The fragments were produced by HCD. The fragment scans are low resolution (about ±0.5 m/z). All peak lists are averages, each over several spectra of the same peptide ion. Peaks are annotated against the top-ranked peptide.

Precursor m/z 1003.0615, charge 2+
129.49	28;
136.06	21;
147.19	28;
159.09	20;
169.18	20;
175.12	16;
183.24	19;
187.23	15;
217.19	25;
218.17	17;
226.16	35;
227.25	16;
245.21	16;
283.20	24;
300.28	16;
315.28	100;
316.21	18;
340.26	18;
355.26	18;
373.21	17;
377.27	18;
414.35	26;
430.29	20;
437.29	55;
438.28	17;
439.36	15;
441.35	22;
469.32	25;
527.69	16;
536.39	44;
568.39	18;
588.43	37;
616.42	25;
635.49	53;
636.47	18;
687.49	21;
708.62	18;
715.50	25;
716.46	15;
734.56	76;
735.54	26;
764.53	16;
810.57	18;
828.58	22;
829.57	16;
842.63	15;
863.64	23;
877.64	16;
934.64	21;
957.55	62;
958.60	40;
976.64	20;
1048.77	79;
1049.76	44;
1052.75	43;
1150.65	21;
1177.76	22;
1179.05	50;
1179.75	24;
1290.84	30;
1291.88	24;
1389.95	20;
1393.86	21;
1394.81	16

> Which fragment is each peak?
{"y1": 147.19, "y2": 218.17, "y3": 315.28, "y4": 414.35, "y10": 1048.77, "y11": 1177.76, "y12": 1290.84, "y13": 1389.95, "b2": 245.21, "b3": 373.21, "b4": 430.29, "b5": 616.42, "b6": 715.50, "b7": 828.58, "b8": 957.55, "b12": 1393.86, "y9-NH3": 934.64, "b3-H2O": 355.26, "b7-H2O": 810.57, "a2": 217.19, "a5": 588.43, "a6": 687.49, "imm(W)": 159.09, "b6 M+1": 716.46, "b8 M+1": 958.60, "y10 M+1": 1049.76, "y12 M+1": 1291.88, "b12 M+1": 1394.81}

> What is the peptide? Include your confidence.
1) FPQGWVIEPPLEVVVPAK (firm)